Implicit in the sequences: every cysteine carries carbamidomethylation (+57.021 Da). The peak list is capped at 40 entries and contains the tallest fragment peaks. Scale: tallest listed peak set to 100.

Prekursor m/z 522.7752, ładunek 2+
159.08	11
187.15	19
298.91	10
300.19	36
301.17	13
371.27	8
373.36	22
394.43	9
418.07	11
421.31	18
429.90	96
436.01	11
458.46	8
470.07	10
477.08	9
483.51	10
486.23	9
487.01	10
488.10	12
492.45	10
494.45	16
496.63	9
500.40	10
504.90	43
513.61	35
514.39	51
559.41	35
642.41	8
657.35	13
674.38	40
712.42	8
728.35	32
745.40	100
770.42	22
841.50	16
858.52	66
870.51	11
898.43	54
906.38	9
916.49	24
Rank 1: GELADRQQK
ID confidence: 99%
PTMs: none; Chemical formula: C42H73N15O16; Precursor mass error: -0.1 ppm; Explained intensity: 69%; Bonds covered: 8 of 8; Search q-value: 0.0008; Residues whose order the peaks leave open: none
Peak annotations: 159.08: a2; 187.15: b2; 300.19: b3; 371.27: b4; 373.36: y6++; 429.90: y7++; 486.23: b5; 494.45: y8++; 513.61: p-H2O++; 559.41: y4; 642.41: b6; 657.35: y5-NH3; 674.38: y5; 728.35: y6-NH3; 745.40: y6; 770.42: b7; 841.50: y7-NH3; 858.52: y7; 870.51: a8; 898.43: b8

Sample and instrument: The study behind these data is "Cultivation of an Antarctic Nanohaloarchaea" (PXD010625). Experimental condition: run type: fraction series; organism: Candidatus Nanohaloarchaeum antarcticus with Halorubrum lacusprofundi (enrichment co-culture); material: cells (whole cell protein extract); extract: SDS-PAGE gel slice, in-gel trypsin digest; fraction: gel slice below 52 kDa. Proteins were digested with trypsin. Acquisition instrument: Orbitrap Fusion Lumos. MS2 resolution: low (0.5 m/z tolerance).